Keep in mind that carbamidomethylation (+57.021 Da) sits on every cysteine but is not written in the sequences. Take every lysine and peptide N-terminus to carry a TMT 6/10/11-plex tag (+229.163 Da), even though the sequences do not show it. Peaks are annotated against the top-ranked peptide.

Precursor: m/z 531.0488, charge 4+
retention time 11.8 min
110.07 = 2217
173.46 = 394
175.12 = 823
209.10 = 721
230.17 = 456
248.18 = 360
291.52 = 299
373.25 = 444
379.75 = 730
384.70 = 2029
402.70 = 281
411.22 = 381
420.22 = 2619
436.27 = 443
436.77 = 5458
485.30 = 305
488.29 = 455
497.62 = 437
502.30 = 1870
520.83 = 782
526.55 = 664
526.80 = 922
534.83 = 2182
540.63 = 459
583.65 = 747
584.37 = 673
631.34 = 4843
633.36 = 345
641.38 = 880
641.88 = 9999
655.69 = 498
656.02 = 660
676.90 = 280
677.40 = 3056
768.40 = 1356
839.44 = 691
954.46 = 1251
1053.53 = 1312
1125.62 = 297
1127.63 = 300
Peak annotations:
y1+: 175.12
y3+: 373.25
y4+: 502.30
y5+: 631.34
y6+: 768.40
y6++: 384.70
y7+: 839.44
y7++: 420.22
y8+: 954.46
y9+: 1053.53
b3++: 379.75
b4++: 436.77
b5++: 485.30
b6++: 534.83
b7++: 584.37
b8++: 641.88
b9++: 677.40
b10+++: 497.62
b11+++: 540.63
b12+++: 583.65
y7-H2O++: 411.22
b8-NH3++: 633.36
precursor-H2O++++: 526.55
precursor-NH3++++: 526.80
int(AH): 209.10
H immonium: 110.07
tag ion: 230.17
Leading candidate: GNKNPVVDAHEEVVR (0.99)
Precursor mass error: -3.9 ppm
Explained intensity: 89%
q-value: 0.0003
Species: Chaetomium thermophilum
Stretches of unproven order: G1-K3

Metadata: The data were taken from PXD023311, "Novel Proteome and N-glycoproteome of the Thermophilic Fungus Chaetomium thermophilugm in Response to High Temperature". Origin (species): Thermochaetoides thermophila. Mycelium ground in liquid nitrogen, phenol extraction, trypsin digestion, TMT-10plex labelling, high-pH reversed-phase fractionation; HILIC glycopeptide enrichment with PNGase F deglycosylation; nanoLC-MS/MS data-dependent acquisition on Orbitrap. Experimental condition: strain: CGMCC 3.17990; material: mycelium; medium: CCM medium; time: 3 days growth; temperature: 30, 50 and 55 °C mixed in one TMT set; fraction: 12. The digest was prepared with trypsin. Mass spectrometer: Q Exactive Plus. Fragmentation method: HCD.